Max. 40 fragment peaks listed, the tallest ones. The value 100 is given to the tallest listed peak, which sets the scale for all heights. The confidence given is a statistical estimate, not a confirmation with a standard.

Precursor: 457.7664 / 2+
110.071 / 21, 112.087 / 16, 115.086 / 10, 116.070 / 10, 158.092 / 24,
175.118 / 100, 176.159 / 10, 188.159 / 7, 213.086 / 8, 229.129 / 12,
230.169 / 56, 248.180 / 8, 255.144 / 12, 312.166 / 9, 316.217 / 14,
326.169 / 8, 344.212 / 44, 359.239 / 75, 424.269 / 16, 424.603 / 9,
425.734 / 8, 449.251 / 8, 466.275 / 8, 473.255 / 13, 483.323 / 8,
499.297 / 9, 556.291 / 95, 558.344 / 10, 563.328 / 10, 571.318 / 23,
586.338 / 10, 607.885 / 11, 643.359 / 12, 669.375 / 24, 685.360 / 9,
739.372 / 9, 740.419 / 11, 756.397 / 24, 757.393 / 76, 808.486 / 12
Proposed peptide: (tmt)-GEGIGPR
Confidence in the match: 98%
PTMs: a TMT 6/10/11-plex tag on the N-terminus | Calculated monoisotopic mass: 913.5184 Da | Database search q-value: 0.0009 | Protein match: HYDIN/VesB/CFA65-like Ig-like domain-containing protein (NEMVEDRAFT_v1g151585, A7T9R2) | Precursor neutral mass: 913.518 Da
Assignments:
175.12  y1
499.30  y5
473.26  b3
586.34  b4
643.36  b5
740.42  b6
158.09  y1-NH3
255.14  y2-NH3
312.17  y3-NH3
424.27  y4-H2O
558.34  a4
449.25  prec-NH3++
112.09  R-NH3 immonium
230.17  tag ion

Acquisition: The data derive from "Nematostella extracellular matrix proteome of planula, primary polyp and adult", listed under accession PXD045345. The sample was obtained from Nematostella vectensis. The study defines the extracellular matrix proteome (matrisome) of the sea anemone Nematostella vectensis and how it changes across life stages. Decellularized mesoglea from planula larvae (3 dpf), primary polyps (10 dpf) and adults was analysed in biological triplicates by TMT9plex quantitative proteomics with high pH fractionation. Sample details: material: decellularized mesoglea (extracellular matrix). Protease used: trypsin. Mass spectrometer used: Q Exactive.